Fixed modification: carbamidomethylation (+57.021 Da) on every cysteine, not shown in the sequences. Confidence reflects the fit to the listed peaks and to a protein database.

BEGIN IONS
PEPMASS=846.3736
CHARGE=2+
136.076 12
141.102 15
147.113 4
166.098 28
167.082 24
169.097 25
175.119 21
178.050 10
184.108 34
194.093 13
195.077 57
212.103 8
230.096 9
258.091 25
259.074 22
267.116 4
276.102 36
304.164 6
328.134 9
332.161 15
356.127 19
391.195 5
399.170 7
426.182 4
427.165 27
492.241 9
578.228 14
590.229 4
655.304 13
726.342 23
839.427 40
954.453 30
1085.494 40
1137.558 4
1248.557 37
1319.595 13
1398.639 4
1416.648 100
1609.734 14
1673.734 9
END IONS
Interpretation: QM[+15.9949]PAYMDIAYTSER
Reliability: near certain, 99%
Modifications: oxidation on M2 | Calculated monoisotopic mass: 1690.7331 Da | Precursor error: -0.3 ppm | Backbone bonds with an ion: 12 of 13 | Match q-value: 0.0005 | Precursor neutral mass: 1690.733 Da | Peptide ends: one end was not made by the enzyme | Order not fixed by the main ion series: Q1-M2
Peak identities: Y immonium = 136.076, internal-PA-CO = 141.102, internal-PA = 169.097, y1 = 175.119, b2-CH4SO = 212.103, b2-H2O = 258.091, b2-NH3 = 259.074, b2 = 276.102, y2 = 304.164, internal-PAY = 332.161, b3-NH3 = 356.127, y3 = 391.195, b4-H2O = 426.182, b4-NH3 = 427.165, y4 = 492.241, internal-PAYMD = 578.228, b5-NH3 = 590.229, y5 = 655.304, y6 = 726.342, y7 = 839.427, y8 = 954.453, y9 = 1085.494, y10 = 1248.557, y11 = 1319.595, y12-H2O = 1398.639, y12 = 1416.648

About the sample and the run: Species in the dataset: Spodoptera frugiperda and Trichoplusia ni. Conditions of this sample: strain: Sf21; material: cells; extract: tryptic peptides, high pH reversed-phase prefractionated; method: MaxQuant Andromeda peak list, HCD FTMS. Proteolysis: trypsin. Fragment m/z values are singly charged equivalents where a charge could be assigned, and as recorded otherwise.